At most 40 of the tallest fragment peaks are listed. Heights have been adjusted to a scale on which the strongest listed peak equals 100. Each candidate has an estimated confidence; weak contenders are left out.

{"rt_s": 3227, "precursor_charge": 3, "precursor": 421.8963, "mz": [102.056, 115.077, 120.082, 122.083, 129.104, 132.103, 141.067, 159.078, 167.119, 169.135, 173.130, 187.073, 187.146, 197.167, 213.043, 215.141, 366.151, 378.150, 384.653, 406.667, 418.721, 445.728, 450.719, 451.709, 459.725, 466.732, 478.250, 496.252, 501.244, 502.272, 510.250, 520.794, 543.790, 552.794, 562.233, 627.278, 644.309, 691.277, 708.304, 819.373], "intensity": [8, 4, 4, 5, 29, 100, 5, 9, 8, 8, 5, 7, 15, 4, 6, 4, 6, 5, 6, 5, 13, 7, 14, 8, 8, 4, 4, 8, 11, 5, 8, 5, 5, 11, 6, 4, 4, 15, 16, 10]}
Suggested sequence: REM[Oxidation]EEKVTLL
Probability correct: 99%
Could also be: none found
PTMs: oxidation on M3
Precursor error: +10.3 ppm
Source protein: Serine/threonine-protein kinase Nek9 (NEK9, Q8TD19)
Location: 313-322
Observed mass: 1262.667 Da
Order not shown by the fragments: R1-E4
Fragment annotation: y1+ 132.103; int TL-CO 187.146; b5+ 691.277; b7-H2O++ 450.719; b8-H2O++ 501.244; b6+ 819.373; b8++ 510.250; b7++ 459.725; immonium E 102.056; b4+ 562.233; int TL 215.141; b5-CH4SO+ 627.278

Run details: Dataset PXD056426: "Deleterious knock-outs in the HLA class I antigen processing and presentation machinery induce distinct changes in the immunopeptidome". Organism of origin: Homo sapiens. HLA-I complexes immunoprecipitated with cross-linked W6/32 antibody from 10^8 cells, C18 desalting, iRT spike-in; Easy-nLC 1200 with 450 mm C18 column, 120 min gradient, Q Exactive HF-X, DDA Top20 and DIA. Sample details: strain: HAP1; material: cultured cells; extract: HLA class I immunopeptides (W6/32 immunoprecipitation). No protease digestion was performed before the peptides were measured. Which fragmentation method? HCD.